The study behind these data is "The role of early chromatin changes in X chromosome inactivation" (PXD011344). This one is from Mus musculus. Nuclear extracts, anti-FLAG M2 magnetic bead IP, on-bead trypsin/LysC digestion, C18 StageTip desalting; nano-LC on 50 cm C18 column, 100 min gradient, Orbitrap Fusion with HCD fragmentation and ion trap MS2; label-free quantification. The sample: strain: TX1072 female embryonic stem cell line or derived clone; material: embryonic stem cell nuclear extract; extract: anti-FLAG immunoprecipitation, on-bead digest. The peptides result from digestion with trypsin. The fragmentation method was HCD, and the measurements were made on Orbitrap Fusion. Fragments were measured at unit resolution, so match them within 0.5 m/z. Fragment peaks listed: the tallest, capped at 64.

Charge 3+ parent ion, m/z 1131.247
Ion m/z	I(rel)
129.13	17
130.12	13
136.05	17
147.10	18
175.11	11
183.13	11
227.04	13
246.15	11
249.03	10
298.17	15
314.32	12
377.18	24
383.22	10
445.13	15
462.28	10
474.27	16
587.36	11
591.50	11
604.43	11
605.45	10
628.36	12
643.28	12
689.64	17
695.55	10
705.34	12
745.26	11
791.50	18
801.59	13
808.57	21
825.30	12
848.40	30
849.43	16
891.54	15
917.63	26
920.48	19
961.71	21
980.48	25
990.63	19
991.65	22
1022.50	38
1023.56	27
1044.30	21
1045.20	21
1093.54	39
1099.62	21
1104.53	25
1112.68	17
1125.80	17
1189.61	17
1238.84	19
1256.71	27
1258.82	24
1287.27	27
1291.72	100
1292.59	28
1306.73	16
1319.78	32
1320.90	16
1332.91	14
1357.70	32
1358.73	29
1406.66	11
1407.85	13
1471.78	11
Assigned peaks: 129.13 = y1-H2O; 136.05 = imm. Y; 147.10 = y1; 227.04 = b2; 246.15 = y2; 474.27 = y4; 587.36 = y5; 705.34 = b6; 791.50 = y7; 848.40 = y8; 849.43 = y8 M+1; 891.54 = b8; 961.71 = b19++; 990.63 = b9; 1022.50 = y10; 1023.56 = y10 M+1; 1093.54 = y11; 1104.53 = b10; 1256.71 = y12; 1291.72 = a12; 1319.78 = b12; 1320.90 = b12 M+1; 1357.70 = y13; 1358.73 = y13 M+1; 1406.66 = b13
Interpretation: LLLLHDADVNSQSATGNTALTYACAGGFIDIVK
Match probability: 99%
Mods: none
Formula: C149H239N39O49S
Bond coverage: 18 of 32
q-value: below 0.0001
Observed mass: 3390.719 Da
Stretches of unproven order: L3-D6, A7-D8, S11-Q12, A14-A19, C24-A25, G27-F28, D30-I31